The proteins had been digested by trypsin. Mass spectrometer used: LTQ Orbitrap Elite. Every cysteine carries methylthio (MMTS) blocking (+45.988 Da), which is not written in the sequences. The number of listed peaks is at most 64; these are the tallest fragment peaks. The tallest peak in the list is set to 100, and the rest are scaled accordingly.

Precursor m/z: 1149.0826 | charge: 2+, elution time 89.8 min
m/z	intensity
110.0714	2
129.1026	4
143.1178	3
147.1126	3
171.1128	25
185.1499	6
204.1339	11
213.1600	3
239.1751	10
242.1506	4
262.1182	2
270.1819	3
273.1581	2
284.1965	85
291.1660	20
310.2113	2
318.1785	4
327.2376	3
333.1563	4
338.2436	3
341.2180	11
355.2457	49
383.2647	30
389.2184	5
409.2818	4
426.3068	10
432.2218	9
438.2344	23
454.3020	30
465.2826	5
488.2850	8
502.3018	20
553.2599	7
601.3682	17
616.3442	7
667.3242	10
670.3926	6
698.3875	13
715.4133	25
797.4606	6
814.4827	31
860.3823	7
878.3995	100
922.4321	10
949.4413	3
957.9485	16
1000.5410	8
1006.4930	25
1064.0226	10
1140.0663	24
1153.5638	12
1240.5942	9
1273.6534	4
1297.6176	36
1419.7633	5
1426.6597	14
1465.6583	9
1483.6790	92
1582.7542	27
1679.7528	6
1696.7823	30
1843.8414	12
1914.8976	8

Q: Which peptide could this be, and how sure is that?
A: VALVAFNVGEGSFKPNNDFSGK, 99%

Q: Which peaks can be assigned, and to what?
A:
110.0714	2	n/a
129.1026	4	y1-H2O
143.1178	3	a2
147.1126	3	y1
171.1128	25	b2
185.1499	6	n/a
204.1339	11	y2
213.1600	3	internal-LV
239.1751	10	n/a
242.1506	4	n/a
262.1182	2	internal-FN
270.1819	3	n/a
273.1581	2	y3-H2O
284.1965	85	b3
291.1660	20	y3
310.2113	2	n/a
318.1785	4	internal-VAF
327.2376	3	n/a
333.1563	4	internal-AFN
338.2436	3	n/a
341.2180	11	n/a
355.2457	49	n/a
383.2647	30	b4
389.2184	5	n/a
409.2818	4	n/a
426.3068	10	a5
432.2218	9	internal-VAFN
438.2344	23	y4
454.3020	30	b5
465.2826	5	n/a
488.2850	8	n/a
502.3018	20	n/a
553.2599	7	y5
601.3682	17	b6
616.3442	7	n/a
667.3242	10	n/a
670.3926	6	n/a
698.3875	13	b7-NH3
715.4133	25	b7
797.4606	6	b8-NH3
814.4827	31	b8
860.3823	7	y8-H2O
878.3995	100	y8
922.4321	10	y17 2+
949.4413	3	y18-NH3 2+
957.9485	16	y18 2+
1000.5410	8	b10
1006.4930	25	y9
1064.0226	10	y20 2+
1140.0663	24	precursor-H2O 2+
1153.5638	12	y10
1240.5942	9	y11
1273.6534	4	b13-H2O
1297.6176	36	y12
1419.7633	5	b14
1426.6597	14	y13
1465.6583	9	y14-H2O
1483.6790	92	y14
1582.7542	27	y15
1679.7528	6	y16-NH3
1696.7823	30	y16
1843.8414	12	n/a
1914.8976	8	y18